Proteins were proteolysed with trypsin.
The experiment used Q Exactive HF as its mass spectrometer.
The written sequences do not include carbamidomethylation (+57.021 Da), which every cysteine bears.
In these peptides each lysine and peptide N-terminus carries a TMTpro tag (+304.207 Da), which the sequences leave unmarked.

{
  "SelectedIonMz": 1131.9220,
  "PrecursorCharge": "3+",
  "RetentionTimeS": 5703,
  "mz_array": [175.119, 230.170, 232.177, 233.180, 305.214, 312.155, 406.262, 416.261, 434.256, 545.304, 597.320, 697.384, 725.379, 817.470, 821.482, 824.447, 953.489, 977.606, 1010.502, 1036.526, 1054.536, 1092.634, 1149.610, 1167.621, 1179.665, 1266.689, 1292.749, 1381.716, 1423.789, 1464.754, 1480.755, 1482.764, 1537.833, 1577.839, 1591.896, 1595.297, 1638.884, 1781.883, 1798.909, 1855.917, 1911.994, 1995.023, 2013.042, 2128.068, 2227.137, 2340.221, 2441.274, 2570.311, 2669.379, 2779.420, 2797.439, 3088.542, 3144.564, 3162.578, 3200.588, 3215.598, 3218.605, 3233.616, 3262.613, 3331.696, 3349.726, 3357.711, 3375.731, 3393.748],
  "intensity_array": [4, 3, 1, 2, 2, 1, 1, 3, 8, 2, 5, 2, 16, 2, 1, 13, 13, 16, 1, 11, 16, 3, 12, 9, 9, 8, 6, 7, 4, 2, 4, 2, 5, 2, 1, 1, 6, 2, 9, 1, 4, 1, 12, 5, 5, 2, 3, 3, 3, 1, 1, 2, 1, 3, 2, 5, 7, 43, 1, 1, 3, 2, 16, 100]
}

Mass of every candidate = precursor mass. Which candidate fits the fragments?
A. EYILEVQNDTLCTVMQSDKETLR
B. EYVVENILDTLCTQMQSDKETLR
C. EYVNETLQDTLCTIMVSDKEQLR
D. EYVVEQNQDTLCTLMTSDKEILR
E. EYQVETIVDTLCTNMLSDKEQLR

Best fit: E

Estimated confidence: 99%
What each peak is:
ion	m/z
y1	175.119
y3	416.261
y4	545.304
y5	977.606
y6	1092.634
y7	1179.665
y8	1292.749
y9	1423.789
y10	1537.833
y11	1638.884
y12	1798.909
y13	1911.994
y14	2013.042
y15	2128.068
y16	2227.137
y17	2340.221
y18	2441.274
y19	2570.311
y20	2669.379
y21	2797.439
y22^2	1480.755
b1	434.256
b2	597.320
b3	725.379
b4	824.447
b5	953.489
b6	1054.536
b7	1167.621
b8	1266.689
b9	1381.716
b10	1482.764
y12-NH3	1781.883
y14-H2O	1995.023
y21-H2O	2779.420
b6-H2O	1036.526
b7-H2O	1149.610
b10-H2O	1464.754
b11-H2O	1577.839
b21-H2O	3088.542
a1	406.262
a3	697.384
prec	3393.748
whole tag	305.214